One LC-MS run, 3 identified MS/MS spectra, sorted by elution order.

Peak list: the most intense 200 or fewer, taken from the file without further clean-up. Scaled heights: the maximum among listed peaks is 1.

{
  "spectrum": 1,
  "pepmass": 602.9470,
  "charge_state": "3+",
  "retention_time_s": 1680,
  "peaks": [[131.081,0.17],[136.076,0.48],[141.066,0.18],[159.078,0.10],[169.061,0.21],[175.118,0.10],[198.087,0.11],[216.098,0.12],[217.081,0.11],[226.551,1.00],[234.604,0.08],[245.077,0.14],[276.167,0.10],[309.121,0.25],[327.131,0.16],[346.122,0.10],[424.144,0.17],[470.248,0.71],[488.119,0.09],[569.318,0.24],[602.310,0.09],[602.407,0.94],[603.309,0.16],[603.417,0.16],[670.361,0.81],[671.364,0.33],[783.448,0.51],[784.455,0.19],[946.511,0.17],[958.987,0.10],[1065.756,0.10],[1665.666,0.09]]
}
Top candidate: EGGTDETNGYITVGHTR, probability 90%
Fragment assignments: 136.076 = imm Y, 159.078 = a2+, 169.061 = b2-H2O+, 175.118 = y1+, 216.098 = a3+, 217.081 = internal-TD, 245.077 = internal-DE, 276.167 = y2+, 327.131 = b4-H2O+, 346.122 = internal-TDE, 470.248 = y4+, 569.318 = y5+, 670.361 = y6+, 671.364 = y6+ iso1, 783.448 = y7+, 784.455 = y7+ iso1, 946.511 = y8+

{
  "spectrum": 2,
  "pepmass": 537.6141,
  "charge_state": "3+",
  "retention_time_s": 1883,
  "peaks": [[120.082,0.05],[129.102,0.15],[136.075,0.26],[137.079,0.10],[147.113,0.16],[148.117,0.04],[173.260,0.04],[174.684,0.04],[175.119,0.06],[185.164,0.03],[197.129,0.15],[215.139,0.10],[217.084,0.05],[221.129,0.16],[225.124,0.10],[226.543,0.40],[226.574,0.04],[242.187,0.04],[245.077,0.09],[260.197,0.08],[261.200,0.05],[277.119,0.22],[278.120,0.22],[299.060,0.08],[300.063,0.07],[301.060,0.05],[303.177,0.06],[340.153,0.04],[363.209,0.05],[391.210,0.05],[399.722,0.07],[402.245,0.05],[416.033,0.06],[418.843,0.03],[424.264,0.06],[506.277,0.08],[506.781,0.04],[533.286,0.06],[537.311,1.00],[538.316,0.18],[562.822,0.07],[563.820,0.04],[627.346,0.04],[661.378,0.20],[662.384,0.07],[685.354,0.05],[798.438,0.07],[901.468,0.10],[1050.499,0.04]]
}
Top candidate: ELDELAAAHPNRFK, probability 90%
Fragment assignments: 120.082 = imm F, 129.102 = y1-H2O+, 147.113 = y1+, 148.117 = y1+ iso1, 215.139 = a2+, 225.124 = b2-H2O+, 340.153 = b3-H2O+, 391.210 = y6-NH3++, 399.722 = y6++, 506.277 = y9++, 506.781 = y9++ iso1, 562.822 = y10++, 627.346 = y11++, 661.378 = y5+, 662.384 = y5+ iso1, 798.438 = y6+

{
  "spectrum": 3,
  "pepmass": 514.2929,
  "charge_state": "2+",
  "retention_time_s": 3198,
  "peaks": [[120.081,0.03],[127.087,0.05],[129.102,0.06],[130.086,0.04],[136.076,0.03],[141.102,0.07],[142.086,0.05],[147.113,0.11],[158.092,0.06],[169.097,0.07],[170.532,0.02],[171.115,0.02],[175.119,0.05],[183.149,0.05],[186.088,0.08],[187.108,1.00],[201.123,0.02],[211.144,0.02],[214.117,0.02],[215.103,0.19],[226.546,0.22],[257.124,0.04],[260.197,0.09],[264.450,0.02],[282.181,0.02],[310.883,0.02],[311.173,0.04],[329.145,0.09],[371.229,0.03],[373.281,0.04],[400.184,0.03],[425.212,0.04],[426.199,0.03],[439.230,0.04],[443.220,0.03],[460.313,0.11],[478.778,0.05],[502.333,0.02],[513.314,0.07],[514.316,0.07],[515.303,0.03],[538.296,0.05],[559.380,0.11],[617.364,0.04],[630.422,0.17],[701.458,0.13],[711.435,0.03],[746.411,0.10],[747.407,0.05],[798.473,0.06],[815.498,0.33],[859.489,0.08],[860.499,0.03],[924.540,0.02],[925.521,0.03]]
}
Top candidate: APLEDTLLR, probability 90%
Fragment assignments: 141.102 = a2+, 158.092 = y1-NH3+, 169.097 = b2+, 175.119 = y1+, 282.181 = b3+, 478.778 = y8++, 502.333 = y4+, 617.364 = y5+, 746.411 = y6+, 859.489 = y7+, 860.499 = y7+ iso1

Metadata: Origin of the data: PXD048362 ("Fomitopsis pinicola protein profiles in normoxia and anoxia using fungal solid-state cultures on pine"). Sample organism: Fomitopsis pinicola. The proteins were cleaved with trypsin. Data were collected on Orbitrap Exploris 480.